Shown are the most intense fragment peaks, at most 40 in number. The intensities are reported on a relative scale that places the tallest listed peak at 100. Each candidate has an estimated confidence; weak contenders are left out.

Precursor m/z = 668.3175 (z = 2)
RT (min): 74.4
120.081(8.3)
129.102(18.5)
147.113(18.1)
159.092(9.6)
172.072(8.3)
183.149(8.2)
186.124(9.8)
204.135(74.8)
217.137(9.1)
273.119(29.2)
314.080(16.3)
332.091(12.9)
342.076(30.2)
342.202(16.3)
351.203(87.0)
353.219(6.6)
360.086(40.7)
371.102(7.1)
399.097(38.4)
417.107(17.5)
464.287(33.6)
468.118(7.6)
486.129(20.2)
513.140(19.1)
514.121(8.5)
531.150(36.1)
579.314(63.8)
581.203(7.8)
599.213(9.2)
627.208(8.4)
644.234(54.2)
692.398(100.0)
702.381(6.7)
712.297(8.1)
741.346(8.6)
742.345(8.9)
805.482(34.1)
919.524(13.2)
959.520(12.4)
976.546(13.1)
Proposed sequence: C[Pyro-carbamidomethyl]DTGNILDIFGK - 70%
Measured neutral mass: 1334.620 Da
Peak annotations: y1 (147.113), y2 (204.135), y3 (351.203), y4 (464.287), y5 (579.314), y6 (692.398), y7 (805.482), y8 (919.524), y9 (976.546), b3 (360.086), b4 (417.107), b5 (531.150), b6 (644.234), y1-H2O (129.102), y2-H2O (186.124), y9-NH3 (959.520), b3-H2O (342.076), b4-H2O (399.097), b5-H2O (513.140), b5-NH3 (514.121), b6-NH3 (627.208), a3 (332.091), internal GN (172.072), internal TGN (273.119), internal ILD (342.202), imm. F (120.081)

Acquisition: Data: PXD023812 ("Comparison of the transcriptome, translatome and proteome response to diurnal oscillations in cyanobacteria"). Organism(s): Synechocystis sp. PCC 6803 substr. GT-I. The peptides come from proteins digested with trypsin. Setup: Q Exactive HF, HCD.